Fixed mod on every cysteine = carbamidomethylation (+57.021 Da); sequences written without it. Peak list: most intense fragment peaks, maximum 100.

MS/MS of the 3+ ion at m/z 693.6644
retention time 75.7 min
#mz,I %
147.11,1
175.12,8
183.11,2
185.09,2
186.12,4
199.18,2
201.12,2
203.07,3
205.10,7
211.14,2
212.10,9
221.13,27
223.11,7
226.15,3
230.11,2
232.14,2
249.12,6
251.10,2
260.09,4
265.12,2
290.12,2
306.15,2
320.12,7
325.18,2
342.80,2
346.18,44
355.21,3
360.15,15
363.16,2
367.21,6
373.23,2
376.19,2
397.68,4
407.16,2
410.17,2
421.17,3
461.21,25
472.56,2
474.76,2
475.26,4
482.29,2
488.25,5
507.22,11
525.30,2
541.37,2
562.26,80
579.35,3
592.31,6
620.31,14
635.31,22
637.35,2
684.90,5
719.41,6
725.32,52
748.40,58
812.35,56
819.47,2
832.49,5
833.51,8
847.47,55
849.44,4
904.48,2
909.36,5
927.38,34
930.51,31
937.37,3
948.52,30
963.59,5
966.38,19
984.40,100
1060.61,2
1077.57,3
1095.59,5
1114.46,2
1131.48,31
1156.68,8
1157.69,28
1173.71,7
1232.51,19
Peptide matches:
  KPFDFLVTFGDSYTDNGR: 99%
Formula: C95H135N23O30; Calculated mass: 2077.9745 Da; Bond coverage: 16 of 17; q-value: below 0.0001; Taxon: Sordaria macrospora; Observed mass: 2077.971 Da; Residues the ladder does not order: K1-P2
Fragment ions: 175.12 -> y1; 183.11 -> VT-H2O internal; 201.12 -> VT internal; 203.07 -> DS internal; 205.10 -> FG internal; 221.13 -> TF-CO internal; 223.11 -> SY-CO internal; 226.15 -> b2; 232.14 -> y2; 249.12 -> TF internal; 251.10 -> SY internal; 260.09 -> GDS internal; 265.12 -> YT internal; 306.15 -> TFG internal; 320.12 -> FGD internal; 346.18 -> y3; 355.21 -> b3-H2O; 360.15 -> PFD internal; 363.16 -> y6^2; 373.23 -> b3; 376.19 -> DFL internal; 397.68 -> y7-H2O^2; 407.16 -> FGDS internal; 421.17 -> TFGD internal; 461.21 -> y4; 474.76 -> b8^2; 488.25 -> b4; 507.22 -> PFDF internal; 562.26 -> y5; 620.31 -> PFDFL internal; 635.31 -> b5; 725.32 -> y6; 748.40 -> b6; 812.35 -> y7; 847.47 -> b7; 909.36 -> y8-H2O; 927.38 -> y8; 930.51 -> b8-H2O; 948.52 -> b8; 984.40 -> y9; 1077.57 -> b9-H2O; 1095.59 -> b9; 1131.48 -> y10; 1232.51 -> y11

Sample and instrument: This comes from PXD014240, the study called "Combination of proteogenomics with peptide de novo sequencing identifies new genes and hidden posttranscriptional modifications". Species sampled: Sordaria macrospora. Digestion enzyme: trypsin.